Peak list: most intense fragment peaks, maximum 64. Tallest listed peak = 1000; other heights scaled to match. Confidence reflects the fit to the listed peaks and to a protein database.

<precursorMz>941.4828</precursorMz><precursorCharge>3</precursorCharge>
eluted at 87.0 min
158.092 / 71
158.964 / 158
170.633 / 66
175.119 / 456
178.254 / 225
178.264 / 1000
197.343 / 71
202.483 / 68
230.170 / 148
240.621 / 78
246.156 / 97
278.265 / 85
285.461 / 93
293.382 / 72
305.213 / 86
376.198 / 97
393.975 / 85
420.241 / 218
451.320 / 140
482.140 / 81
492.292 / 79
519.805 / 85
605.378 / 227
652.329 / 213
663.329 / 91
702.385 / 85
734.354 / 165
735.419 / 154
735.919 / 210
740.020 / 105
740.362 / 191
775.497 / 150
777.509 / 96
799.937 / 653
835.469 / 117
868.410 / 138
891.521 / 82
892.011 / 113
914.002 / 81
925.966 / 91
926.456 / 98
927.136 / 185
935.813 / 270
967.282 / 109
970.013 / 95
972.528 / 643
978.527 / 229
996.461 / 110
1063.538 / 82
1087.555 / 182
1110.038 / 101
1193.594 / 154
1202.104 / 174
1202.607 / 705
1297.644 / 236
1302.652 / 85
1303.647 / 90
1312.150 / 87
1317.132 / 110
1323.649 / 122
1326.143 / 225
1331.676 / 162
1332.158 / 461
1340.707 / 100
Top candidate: (tmtpro)-DMTSEQLDEILRDHTEIVFAR - almost certain
PTMs: a TMTpro tag on the N-terminus; Molecular formula: C115[13C]7H197N31[15N]2O41S; Mass error: +0.9 ppm; Bonds covered: 13 of 20; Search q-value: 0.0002; From protein: Sodium/potassium-transporting ATPase subunit alpha-2 (Atp1a2, Q6PIE5); Residues: 669-689; Species: Mus musculus; Observed mass: 2821.427 Da
Assignments:
y1	175.12
y2	246.16
y4	492.29
y5	605.38
y7	835.47
y8	972.53
y9	1087.56
y12^2	735.42
y13^2	799.94
y15^2	914.00
y20^2	1202.10
b1	420.24
b3	652.33
b5	868.41
b6	996.46
b13^2	925.97
y1-17	158.09
y3-17	376.20
y20-17^2	1193.59
p-17^3	935.81
cleaved tag	305.21
y12^2 iso1	735.92

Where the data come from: Taxonomy: Mus musculus. Sample details: material: heart. Cleaved with trypsin. The peptide ions were fragmented by HCD; the mass spectrometer was Orbitrap Fusion Lumos.